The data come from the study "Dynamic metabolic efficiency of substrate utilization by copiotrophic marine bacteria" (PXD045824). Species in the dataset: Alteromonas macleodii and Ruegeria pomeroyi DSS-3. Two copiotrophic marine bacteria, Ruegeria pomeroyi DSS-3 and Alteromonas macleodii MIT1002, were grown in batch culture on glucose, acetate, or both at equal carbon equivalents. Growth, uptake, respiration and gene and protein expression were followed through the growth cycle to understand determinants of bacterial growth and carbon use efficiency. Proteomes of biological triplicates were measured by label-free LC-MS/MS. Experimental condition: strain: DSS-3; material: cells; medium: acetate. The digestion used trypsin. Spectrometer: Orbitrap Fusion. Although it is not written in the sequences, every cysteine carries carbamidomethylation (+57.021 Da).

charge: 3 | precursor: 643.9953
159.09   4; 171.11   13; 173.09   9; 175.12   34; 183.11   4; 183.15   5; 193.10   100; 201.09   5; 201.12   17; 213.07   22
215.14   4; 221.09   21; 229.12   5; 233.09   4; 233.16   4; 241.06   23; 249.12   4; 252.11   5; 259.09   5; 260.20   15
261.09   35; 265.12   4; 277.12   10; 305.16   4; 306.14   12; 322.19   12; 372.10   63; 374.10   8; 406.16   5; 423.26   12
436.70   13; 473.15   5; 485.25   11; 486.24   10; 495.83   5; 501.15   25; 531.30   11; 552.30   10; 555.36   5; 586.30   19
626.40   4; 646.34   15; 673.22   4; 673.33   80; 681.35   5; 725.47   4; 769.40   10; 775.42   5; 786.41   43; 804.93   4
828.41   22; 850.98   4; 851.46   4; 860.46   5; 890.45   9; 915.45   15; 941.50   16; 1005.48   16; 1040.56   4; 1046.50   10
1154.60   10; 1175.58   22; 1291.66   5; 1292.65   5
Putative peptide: GYTGFIHNVLFEEYLK [99%]
Chemical formula: C93H132N20O25
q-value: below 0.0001
Protein: Na(+)-translocating NADH-quinone reductase subunit F (nqrF, Q5LLL7)
Position in protein: 348-363
Species: Ruegeria pomeroyi
Measured neutral mass: 1928.964 Da
Order taken from the database: G1-Y2, G4-I6, L15-K16
Fragment ions:
159.09   4 "?"; 171.11   13 "?"; 173.09   9 "?"; 175.12   34 "?"; 183.11   4 "?"; 183.15   5 "?"; 193.10   100 "a2"; 201.09   5 "?"; 201.12   17 "?"; 213.07   22 "?"
215.14   4 "?"; 221.09   21 "b2"; 229.12   5 "?"; 233.09   4 "?"; 233.16   4 "?"; 241.06   23 "?"; 249.12   4 "?"; 252.11   5 "?"; 259.09   5 "?"; 260.20   15 "y2"
261.09   35 "?"; 265.12   4 "?"; 277.12   10 "?"; 305.16   4 "?"; 306.14   12 "internal TGF"; 322.19   12 "?"; 372.10   63 "?"; 374.10   8 "?"; 406.16   5 "internal FEE"; 423.26   12 "y3"
436.70   13 "b8-H2O²⁺"; 473.15   5 "?"; 485.25   11 "?"; 486.24   10 "b9-H2O²⁺"; 495.83   5 "?"; 501.15   25 "?"; 531.30   11 "?"; 552.30   10 "y4"; 555.36   5 "?"; 586.30   19 "?"
626.40   4 "?"; 646.34   15 "y10²⁺"; 673.22   4 "?"; 673.33   80 "?"; 681.35   5 "y5"; 725.47   4 "?"; 769.40   10 "?"; 775.42   5 "?"; 786.41   43 "?"; 804.93   4 "y13²⁺"
828.41   22 "y6"; 850.98   4 "?"; 851.46   4 "?"; 860.46   5 "?"; 890.45   9 "?"; 915.45   15 "?"; 941.50   16 "y7"; 1005.48   16 "?"; 1040.56   4 "y8"; 1046.50   10 "?"
1154.60   10 "y9"; 1175.58   22 "?"; 1291.66   5 "y10"; 1292.65   5 "?"
Probable co-eluting peptide: IGLDDMIWAVR [z=2] - b2 171.11, y1 175.12, y4 531.30, y7 890.45, y8 1005.48, y10 1175.58